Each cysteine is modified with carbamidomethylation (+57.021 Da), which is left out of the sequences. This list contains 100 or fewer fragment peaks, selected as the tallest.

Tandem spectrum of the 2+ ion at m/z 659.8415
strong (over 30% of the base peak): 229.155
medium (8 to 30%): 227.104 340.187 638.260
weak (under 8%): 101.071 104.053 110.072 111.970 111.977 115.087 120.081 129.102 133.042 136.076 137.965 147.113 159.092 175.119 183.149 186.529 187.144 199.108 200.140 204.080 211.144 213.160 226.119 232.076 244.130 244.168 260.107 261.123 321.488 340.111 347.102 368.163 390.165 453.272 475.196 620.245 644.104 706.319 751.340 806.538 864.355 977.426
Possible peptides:
  CADKYPEILPL, 0.99
Elemental formula: C60H95N13O18S | Theoretical neutral mass: 1317.6639 Da | Precursor mass error: +3.5 ppm | Explained intensity: 73% | Cleavages seen: 7 of 10 | Neutral mass: 1317.668 Da | Cleavage: one end was not made by the enzyme
Marked peaks:
| m/z | ion |
|---|---|
| 133.042 | a1 |
| 136.076 | Y immonium |
| 199.108 | PE-CO internal |
| 204.080 | a2 |
| 211.144 | y2-H2O |
| 227.104 | PE internal |
| 229.155 | y2 |
| 232.076 | b2 |
| 244.130 | DK internal |
| 261.123 | YP internal |
| 340.187 | PEI internal |
| 347.102 | b3 |
| 368.163 | b6^2+ |
| 390.165 | YPE internal |
| 453.272 | PEIL internal |
| 475.196 | b4 |
| 620.245 | b5-H2O |
| 638.260 | b5 |
| 864.355 | b7 |

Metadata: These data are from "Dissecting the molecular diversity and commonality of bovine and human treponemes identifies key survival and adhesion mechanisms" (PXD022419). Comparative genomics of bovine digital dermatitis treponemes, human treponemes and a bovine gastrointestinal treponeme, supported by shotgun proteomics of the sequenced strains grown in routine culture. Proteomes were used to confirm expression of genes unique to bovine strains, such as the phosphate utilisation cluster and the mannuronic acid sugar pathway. Recorded for this sample: organism: Treponema pedis; material: cell pellet. Protease for the digest: trypsin. The measurements were made on Q Exactive.